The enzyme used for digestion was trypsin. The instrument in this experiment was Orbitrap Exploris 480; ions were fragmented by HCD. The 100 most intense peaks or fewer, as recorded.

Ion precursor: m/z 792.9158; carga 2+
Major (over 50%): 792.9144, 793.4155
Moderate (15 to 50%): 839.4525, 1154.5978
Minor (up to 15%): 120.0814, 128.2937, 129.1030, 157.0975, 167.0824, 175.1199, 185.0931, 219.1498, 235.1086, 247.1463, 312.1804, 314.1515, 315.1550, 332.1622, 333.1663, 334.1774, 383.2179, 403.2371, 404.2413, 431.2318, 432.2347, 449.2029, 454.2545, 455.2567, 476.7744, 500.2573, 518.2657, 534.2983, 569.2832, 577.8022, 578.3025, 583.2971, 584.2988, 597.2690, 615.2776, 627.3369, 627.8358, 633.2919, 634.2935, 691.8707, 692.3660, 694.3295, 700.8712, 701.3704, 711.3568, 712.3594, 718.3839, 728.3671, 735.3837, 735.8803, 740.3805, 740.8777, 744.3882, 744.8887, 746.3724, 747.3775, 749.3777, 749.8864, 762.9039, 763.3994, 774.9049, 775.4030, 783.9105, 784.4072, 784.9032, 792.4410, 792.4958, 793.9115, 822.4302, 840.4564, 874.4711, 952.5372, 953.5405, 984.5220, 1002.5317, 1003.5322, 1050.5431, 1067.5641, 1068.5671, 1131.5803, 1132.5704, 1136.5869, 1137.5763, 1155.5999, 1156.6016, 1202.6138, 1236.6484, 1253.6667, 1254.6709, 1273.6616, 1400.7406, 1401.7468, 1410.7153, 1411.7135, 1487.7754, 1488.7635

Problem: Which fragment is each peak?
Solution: 175.1199 y1 +R; 312.1804 y2 +H; 383.2179 y3 +A; 454.2545 y4 +A; 583.2971 y5 +E; 711.3568 y6 +Q; 839.4525 y7 +K; 952.5372 y8 +I; 476.7744 y8 2+; 1067.5641 y9 +D; 1154.5978 y10 +S; 577.8022 y10 2+; 1253.6667 y11 +V; 627.3369 y11 2+; 1400.7406 y12 +F; 700.8712 y12 2+; 1487.7754 y13 +S; 744.3882 y13 2+; 185.0931 b2 +PS; 332.1622 b3 +F; 431.2318 b4 +V; 518.2657 b5 +S; 633.2919 b6 +D; 746.3724 b7 +I; 874.4711 b8 +K; 1002.5317 b9 +Q; 1131.5803 b10 +E; 1202.6138 b11 +A; 1410.7153 b13 +AH; 694.3295 y6-NH3; 822.4302 y7-NH3; 1050.5431 y9-NH3; 1136.5869 y10-H2O; 1137.5763 y10-NH3; 569.2832 y10-NH3 2+; 1236.6484 y11-NH3; 691.8707 y12-H2O 2+; 735.3837 y13-H2O 2+; 167.0824 b2-H2O; 314.1515 b3-H2O; 500.2573 b5-H2O; 615.2776 b6-H2O; 728.3671 b7-H2O; 984.5220 b9-H2O; 157.0975 a2; 403.2371 a4; 718.3839 a7; 783.9105 precursor-H2O 2+; 784.4072 precursor-NH3 2+; 792.9144 precursor 2+; 219.1498 internal FV-CO; 235.1086 internal SF; 247.1463 internal FV; 334.1774 internal SFV; 449.2029 internal FVSD; 120.0814 F immonium; 315.1550 b3-H2O iso1; 333.1663 b3 iso1; 404.2413 a4 iso1; 432.2347 b4 iso1; 455.2567 y4 iso1; 578.3025 y10 2+ iso1; 584.2988 y5 iso1; 627.8358 y11 2+ iso1; 634.2935 b6 iso1; 692.3660 y12-H2O 2+ iso1; 701.3704 y12 2+ iso1; 712.3594 y6 iso1; 735.8803 y13-H2O 2+ iso1; 744.8887 y13 2+ iso1; 747.3775 b7 iso1; 784.9032 precursor-NH3 2+ iso1; 793.4155 precursor 2+ iso1; 793.9115 precursor 2+ iso2; 840.4564 y7 iso1; 953.5405 y8 iso1; 1003.5322 b9 iso1; 1068.5671 y9 iso1; 1155.5999 y10 iso1; 1156.6016 y10 iso2; 1254.6709 y11 iso1; 1401.7468 y12 iso1; 1411.7135 b13 iso1

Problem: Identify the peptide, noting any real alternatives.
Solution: PSFVSDIKQEAAHR
Assignment confidence: confident, 99%